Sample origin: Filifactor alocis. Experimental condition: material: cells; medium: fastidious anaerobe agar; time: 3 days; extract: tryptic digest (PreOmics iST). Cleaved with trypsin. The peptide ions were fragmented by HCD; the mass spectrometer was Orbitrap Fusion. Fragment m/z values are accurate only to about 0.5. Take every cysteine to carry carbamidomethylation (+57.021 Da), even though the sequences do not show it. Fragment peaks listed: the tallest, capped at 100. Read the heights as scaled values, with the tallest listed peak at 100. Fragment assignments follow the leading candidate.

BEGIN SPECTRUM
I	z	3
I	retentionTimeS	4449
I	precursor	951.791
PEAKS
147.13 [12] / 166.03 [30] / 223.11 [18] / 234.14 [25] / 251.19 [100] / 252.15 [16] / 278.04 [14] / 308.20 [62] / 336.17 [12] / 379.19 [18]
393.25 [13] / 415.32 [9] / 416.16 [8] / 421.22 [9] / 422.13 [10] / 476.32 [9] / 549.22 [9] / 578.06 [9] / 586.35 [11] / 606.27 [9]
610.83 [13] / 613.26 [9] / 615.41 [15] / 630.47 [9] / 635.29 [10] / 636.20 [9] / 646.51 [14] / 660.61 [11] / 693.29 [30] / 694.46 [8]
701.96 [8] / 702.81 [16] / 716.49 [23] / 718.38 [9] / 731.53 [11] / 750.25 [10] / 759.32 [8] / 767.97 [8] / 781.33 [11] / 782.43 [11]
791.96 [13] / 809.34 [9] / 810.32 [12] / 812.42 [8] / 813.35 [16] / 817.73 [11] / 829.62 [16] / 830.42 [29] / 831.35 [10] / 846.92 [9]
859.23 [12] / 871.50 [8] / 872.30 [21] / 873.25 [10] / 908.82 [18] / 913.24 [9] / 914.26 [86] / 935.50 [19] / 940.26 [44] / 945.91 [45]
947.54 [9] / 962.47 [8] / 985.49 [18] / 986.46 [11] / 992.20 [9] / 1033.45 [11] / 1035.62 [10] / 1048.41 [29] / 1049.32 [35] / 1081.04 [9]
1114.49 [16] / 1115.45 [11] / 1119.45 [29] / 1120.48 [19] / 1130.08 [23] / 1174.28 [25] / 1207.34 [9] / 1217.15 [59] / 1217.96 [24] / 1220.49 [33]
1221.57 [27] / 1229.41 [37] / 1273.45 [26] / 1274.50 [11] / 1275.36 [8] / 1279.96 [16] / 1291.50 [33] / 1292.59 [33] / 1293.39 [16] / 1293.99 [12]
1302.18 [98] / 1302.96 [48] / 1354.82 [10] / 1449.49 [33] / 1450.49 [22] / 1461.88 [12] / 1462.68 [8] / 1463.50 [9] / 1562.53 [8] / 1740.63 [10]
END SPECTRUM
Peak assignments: y1 147.13 | a2 223.11 | b2 251.19 | y2 278.04 | b3 308.20 | y3 379.19 | b4 421.22 | y5 549.22 | y12++ 610.83 | b11++ 615.41 | y13++ 646.51 | y7 693.29 | y7 M+1 694.46 | y14++ 702.81 | b13-H2O++ 716.49 | y15++ 731.53 | y8-NH3 or y16++ 813.35 | b15++ 817.73 | y8 830.42 | y8 M+1 831.35 | b8 872.30 | b8 M+1 873.25 | y26+++ 914.26 | p-H2O+++ 945.91 | b9 985.49 | b9 M+1 986.46 | y10 or y20++ 1048.41 | b20++ 1081.04 | b10 1114.49 | b10 M+1 1115.45 | y11 1119.45 | y11 M+1 1120.48 | y21++ 1130.08 | y23++ 1217.15 | y12 1220.49 | y12 M+1 1221.57 | b11 1229.41 | y24++ or y13-H2O 1273.45 | y13 1291.50 | y13 M+1 1292.59 | y25++ 1302.18 | b13 1449.49 | b13 M+1 1450.49 | b14 1562.53
Candidate peptides:
1. IHGISSYNIEDYGLATASMHGSGLTMK | almost certain
Monoisotopic mass: 2852.3473 Da; Backbone bonds with an ion: 20 of 26; Source protein: 2,4-diaminopentanoate dehydrogenase C-terminal domain-containing protein (HMPREF0389_01077, D6GQV1); Residues: 155-181; Neutral mass: 2852.351 Da; Residues the ladder does not order: Y7-N8, A17-M19, G21-S22, G23-L24